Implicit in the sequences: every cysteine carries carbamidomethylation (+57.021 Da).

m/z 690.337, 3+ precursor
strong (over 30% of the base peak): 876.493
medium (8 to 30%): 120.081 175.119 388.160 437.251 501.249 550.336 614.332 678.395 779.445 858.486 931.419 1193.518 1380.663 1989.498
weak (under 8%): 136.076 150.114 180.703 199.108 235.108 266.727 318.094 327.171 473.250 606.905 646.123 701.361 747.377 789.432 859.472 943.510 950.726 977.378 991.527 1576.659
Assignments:
ion	m/z
y(1)	175.119
y(3)	437.251
y(4)	550.336
y(5)	678.395
y(6)	779.445
y(7)	876.493
y(8)	991.527
b(3)	388.160
b(4)	501.249
b(5)	614.332
b(6)	701.361
b(8)	931.419
b(10)	1193.518
y(7)-18	858.486
y(7)-17	859.472
a(4)	473.250
internal PT	199.108
internal SDD	318.094
immonium F	120.081
immonium Y	136.076
Matches:
#1 YSHLLSDDFDPTQIYVR - 0.99
Molecular formula: C94H137N23O30
Calculated monoisotopic mass: 2067.9902 Da
Cleavages seen: 12 of 16
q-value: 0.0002
Protein match: acid phosphatase (LOC113496175, A0A7E5VSI2)
Protein's organism: Trichoplusia ni
Observed mass: 2067.989 Da

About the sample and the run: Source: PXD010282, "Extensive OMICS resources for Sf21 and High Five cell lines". Organisms in this study: Spodoptera frugiperda and Trichoplusia ni. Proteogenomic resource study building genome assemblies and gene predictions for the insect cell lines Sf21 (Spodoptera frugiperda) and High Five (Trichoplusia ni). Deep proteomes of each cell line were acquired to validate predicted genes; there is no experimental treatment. Conditions of this sample: strain: High Five; material: cells; extract: tryptic peptides, high pH reversed-phase prefractionated; method: MaxQuant Andromeda peak list, HCD FTMS. Cleavage enzyme: trypsin. These are deconvoluted peaks, so an ion of higher charge, the precursor included, can appear at its 1+ m/z.